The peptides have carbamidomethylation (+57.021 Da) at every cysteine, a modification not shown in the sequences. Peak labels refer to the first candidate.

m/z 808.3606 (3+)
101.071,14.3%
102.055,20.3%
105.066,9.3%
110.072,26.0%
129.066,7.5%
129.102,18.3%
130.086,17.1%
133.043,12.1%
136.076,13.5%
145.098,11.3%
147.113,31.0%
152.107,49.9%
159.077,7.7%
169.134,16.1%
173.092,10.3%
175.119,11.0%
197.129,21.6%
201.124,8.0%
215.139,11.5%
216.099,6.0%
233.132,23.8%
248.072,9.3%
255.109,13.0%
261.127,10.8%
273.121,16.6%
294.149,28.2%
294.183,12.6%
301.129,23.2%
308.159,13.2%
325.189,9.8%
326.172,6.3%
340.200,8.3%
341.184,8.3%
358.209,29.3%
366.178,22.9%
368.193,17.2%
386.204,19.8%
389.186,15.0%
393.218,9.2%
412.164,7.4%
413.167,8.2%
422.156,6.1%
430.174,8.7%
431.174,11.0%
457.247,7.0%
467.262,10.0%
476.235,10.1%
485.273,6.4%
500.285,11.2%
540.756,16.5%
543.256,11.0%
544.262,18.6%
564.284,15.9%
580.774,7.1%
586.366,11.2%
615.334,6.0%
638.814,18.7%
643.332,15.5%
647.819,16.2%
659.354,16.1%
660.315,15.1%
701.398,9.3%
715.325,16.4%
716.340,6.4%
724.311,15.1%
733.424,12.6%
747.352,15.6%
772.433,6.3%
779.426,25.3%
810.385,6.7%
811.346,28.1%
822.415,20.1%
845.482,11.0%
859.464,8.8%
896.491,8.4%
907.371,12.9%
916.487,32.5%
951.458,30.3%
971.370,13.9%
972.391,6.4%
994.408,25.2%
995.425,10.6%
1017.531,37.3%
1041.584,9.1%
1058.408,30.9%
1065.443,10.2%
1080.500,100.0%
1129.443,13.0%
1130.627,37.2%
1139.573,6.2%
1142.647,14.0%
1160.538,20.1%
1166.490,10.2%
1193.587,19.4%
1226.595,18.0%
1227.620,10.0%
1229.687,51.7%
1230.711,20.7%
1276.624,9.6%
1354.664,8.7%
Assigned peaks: 102.055 immonium E | 110.072 immonium H | 129.102 y1-H2O | 130.086 y1-NH3 | 133.043 immonium C(cam) | 136.076 immonium Y | 147.113 y1 | 201.124 a2 | 294.149 y2 | 366.178 b3 | 393.218 y3 | 422.156 internal-YEE | 431.174 internal-CGNV | 457.247 internal-PK(+68.03)Y | 476.235 b7++ | 500.285 y5-CH4SO | 540.756 b8++ | 564.284 y5 | 638.814 b10-H2O++ | 647.819 b10++ | 659.354 b5 | 660.315 y6-CH4SO | 724.311 y6 | 747.352 y7-CH4SO | 811.346 y7 | 822.415 b6 | 951.458 b7 | 971.370 y8 | 994.408 y9-CH4SO | 1058.408 y9 | 1065.443 y10-CH4SO | 1080.500 b8 | 1129.443 y10 | 1166.490 y11-CH4SO | 1193.587 b9 | 1276.624 b10-H2O
Top hit: DIHPK(+68.03)YEEITASCSCGNVM(+15.99)K
Certainty: 0.99
Formula: C101H159N27O36S3 | Precursor error: -0.1 ppm | Intensity explained: 43% | Bonds covered: 15 of 19 | Precursor neutral mass: 2422.060 Da | Stretches of unproven order: D1-H3, P4-K5, G16-N17

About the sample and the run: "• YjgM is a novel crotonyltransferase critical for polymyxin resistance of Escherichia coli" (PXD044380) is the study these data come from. The sample under study is from Escherichia coli. Sample conditions: material: whole-cell protein; genotype: wild type; extract: crotonyl-lysine peptide enrichment. Proteolysis: trypsin. MS/MS on Q Exactive, fragmentation by HCD.